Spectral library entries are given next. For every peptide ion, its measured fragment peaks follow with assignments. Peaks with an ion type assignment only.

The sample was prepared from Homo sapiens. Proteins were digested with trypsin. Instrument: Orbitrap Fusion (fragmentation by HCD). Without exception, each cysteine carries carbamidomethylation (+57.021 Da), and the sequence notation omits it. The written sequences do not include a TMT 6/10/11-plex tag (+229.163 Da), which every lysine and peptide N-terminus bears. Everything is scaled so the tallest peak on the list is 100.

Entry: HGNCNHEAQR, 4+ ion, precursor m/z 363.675
102.055	15	imm. E
110.071	100	imm. H
112.087	5	imm. R-NH3
133.043	11	imm. C(cam)
158.092	6	y1-NH3
175.119	38	y1
184.118	60	b1(2+)
200.103	4	internal AQ
212.629	5	b2(2+)
230.170	26	whole tag
267.109	4	internal HE
269.650	15	b3(2+)
275.080	5	internal NC
286.151	13	y2-NH3
303.177	10	y2
320.661	5	y5(2+)
339.234	11	a1
349.667	11	b4(2+)
357.189	4	y3-NH3
367.229	20	b1
374.214	51	y3
406.688	4	b5(2+)
424.252	7	b2
485.248	12	y4-H2O
503.257	38	y4
538.294	18	b3
640.319	9	y5
754.358	4	y6
812.369	9	b5
897.361	4	y7-NH3
Probability: 0.99

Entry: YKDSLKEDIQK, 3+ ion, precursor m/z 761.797
230.170	94	whole tag
376.275	44	y1
433.262	14	b3(2+)
504.335	28	y2
609.877	12	y6(2+)
617.418	77	y3
666.423	7	y7(2+)
709.935	59	y8(2+)
711.955	19	b6(2+)
732.447	12	y4
755.797	20	precursor-H2O(3+)
776.468	19	b7(2+)
833.985	100	b8(2+)
861.491	20	y5
865.518	51	b3
890.525	14	b9(2+)
954.556	18	b10(2+)
1418.865	13	y8
Probability: 0.99

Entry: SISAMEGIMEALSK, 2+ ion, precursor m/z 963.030
230.170	100	whole tag
289.208	15	a1
317.202	66	b1
376.275	53	y1
402.290	27	a2
412.274	6	b2-H2O
430.286	58	b2
463.308	85	y2
489.323	9	a3
517.318	57	b3
560.361	16	a4
570.343	13	b4-H2O
576.392	47	y3
588.355	74	b4
647.429	70	y4
691.401	14	a5
719.396	60	b5
758.460	7	y5-H2O
776.471	46	y5
820.446	14	a6
848.439	85	b6
905.461	77	b7
907.514	84	y6
954.023	79	precursor-H2O(2+)
990.552	19	a8
1018.544	84	b8
1020.600	21	y7
1077.618	88	y8
1149.585	37	b9
1188.644	8	y9-H2O
1206.660	56	y9
1278.626	58	b10
1337.699	52	y10
1349.663	50	b11
1408.740	33	y11
1462.749	32	b12
1495.770	68	y12
1531.777	5	b13-H2O
1549.782	16	b13
1608.852	28	y13
Probability: 0.99

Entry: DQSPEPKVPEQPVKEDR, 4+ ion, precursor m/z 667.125
175.119	50	y1
227.102	7	internal PE
230.170	32	whole tag
290.146	26	y2
345.196	16	b1
355.161	7	internal PEQ
473.256	14	b2
486.788	11	y6(2+)
532.294	7	a3
550.817	19	y7(2+)
554.388	8	internal PKV
560.287	27	b3
620.851	25	b7(2+)
627.372	100	y12(3+)
662.624	16	precursor-H2O(4+)
662.874	18	precursor-NH3(4+)
663.123	18	precursor-NH3(4+) isotope
663.868	45	y9(2+)
670.384	47	b8(2+)
702.737	13	y14(3+)
713.398	7	y10(2+)
731.750	6	y15(3+)
758.387	10	a5
774.436	6	y16(3+)
774.768	13	y16(3+) isotope
783.435	28	b10(2+)
786.383	61	b5
792.786	19	b15(3+)
831.129	46	b16(3+)
847.462	15	b11(2+)
940.552	18	y12(2+)
955.542	9	y6-NH3
972.571	13	y6
1053.597	8	y14(2+)
1326.720	18	y9
Probability: 0.99